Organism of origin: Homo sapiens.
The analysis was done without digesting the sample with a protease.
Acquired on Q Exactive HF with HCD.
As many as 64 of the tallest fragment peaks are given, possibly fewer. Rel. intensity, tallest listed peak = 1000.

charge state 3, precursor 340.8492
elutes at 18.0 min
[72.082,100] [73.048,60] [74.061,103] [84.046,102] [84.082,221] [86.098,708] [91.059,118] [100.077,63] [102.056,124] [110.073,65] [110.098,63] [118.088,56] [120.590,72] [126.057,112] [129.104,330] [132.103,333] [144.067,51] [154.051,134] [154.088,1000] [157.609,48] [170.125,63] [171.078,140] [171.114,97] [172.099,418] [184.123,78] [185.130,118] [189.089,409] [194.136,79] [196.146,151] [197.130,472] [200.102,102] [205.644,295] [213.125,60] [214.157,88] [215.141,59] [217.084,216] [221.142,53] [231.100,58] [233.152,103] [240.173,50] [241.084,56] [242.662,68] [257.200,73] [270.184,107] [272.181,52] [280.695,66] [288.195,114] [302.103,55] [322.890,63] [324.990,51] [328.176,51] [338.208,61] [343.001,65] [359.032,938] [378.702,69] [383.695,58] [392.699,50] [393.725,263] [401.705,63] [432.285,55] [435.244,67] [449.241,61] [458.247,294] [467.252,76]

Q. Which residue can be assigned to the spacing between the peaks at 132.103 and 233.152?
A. Gap: 101.049 | Match: threonine (T) | Residue mass: 101.048

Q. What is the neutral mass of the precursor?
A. It is 1019.526 Da, since (m/z − 1.00728) × 3 gives that value.

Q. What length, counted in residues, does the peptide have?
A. Residue count: 9.

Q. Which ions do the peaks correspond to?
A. 132.103 y1, 233.152 y2, 432.285 y4, 280.695 y5++, 338.208 y6++, 467.252 y8++, 217.084 b2, 215.141 y2-H2O, 272.181 y5-NH3++, 393.725 y7-H2O++, 458.247 y8-H2O++, 189.089 a2, 74.061 imm T, 84.046 imm E-H2O, 84.082 imm K-NH3, 86.098 imm L/I, 102.056 imm E

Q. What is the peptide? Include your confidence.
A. SEEDKKATL
Match confidence: 0.99

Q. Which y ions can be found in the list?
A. y1, y2, y4, y5, y6 and y8.

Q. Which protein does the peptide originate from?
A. VWFA and cache domain-containing protein 1 (CACHD1, Q5VU97), residues 354 to 362.

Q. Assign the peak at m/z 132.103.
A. The signal at m/z 132.103 is annotated y1: the last residue (L), charge 1+.

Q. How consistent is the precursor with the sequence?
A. That is an error of +12.0 ppm, since the calculated m/z is 340.8451.